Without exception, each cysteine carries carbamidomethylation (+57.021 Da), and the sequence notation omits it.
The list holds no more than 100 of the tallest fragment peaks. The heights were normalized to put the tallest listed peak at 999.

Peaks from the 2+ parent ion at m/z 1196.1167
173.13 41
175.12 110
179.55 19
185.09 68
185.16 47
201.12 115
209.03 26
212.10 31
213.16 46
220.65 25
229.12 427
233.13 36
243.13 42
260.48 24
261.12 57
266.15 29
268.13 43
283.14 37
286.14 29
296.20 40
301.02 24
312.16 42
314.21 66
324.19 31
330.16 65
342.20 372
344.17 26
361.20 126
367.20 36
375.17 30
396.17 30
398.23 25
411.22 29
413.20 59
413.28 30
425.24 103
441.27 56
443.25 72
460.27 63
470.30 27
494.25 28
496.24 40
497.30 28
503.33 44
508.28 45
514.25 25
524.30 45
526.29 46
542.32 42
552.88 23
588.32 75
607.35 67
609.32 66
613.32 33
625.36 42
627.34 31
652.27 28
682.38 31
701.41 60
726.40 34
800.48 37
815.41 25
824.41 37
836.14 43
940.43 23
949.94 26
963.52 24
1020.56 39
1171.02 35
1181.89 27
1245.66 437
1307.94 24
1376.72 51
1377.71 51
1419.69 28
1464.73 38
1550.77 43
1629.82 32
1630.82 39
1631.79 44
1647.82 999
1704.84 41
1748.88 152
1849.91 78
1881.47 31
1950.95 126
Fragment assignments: 175.12 = y1 +R, 361.20 = y2 +W, 460.27 = y3 +V, 588.32 = y4 +Q, 701.41 = y5 +I, 800.48 = y6 +V, 1020.56 = y8 +GY, 1245.66 = y10 +PQ, 1376.72 = y11 +M, 1550.77 = y13 +SS, 1647.82 = y14 +P, 824.41 = y14(2+), 1748.88 = y15 +T, 1849.91 = y16 +T, 1950.95 = y17 +T, 229.12 = b2 +VE, 342.20 = b3 +I, 441.27 = b4 +V, 542.32 = b5 +T, 344.17 = y2-17, 1629.82 = y14-18, 1630.82 = y14-17, 815.41 = y14-18(2+), 324.19 = b3-18, 524.30 = b5-18, 625.36 = b6-18, 726.40 = b7-18, 201.12 = a2, 314.21 = a3, 185.09 = internal PS, 185.16 = internal IV-28, 213.16 = internal IV, 243.13 = internal EI, 268.13 = internal TPS-18, 283.14 = internal PQG, 286.14 = internal TPS, 443.25 = internal EIVT
ID: VEIVTTTPSSMPQGYVIQVWR
Assignment confidence: 99%
Formula: C108H171N27O32S; Mass error: -4.8 ppm; Bonds covered: 16 of 20; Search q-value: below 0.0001; Precursor neutral mass: 2390.219 Da

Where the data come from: Sample: Nitrospira moscoviensis. Recorded for this sample: run type: fraction series; strain: M-1; genome: NZ_CP011801.1; material: cells; medium: NOB mineral salts medium with nitrite; setting: membrane bioreactor, steady state; extract: soluble protein fraction, high pH reversed-phase fractionated; fraction: high pH fraction 6. Digestion of the proteins employed trypsin. Spectra were acquired on Q Exactive.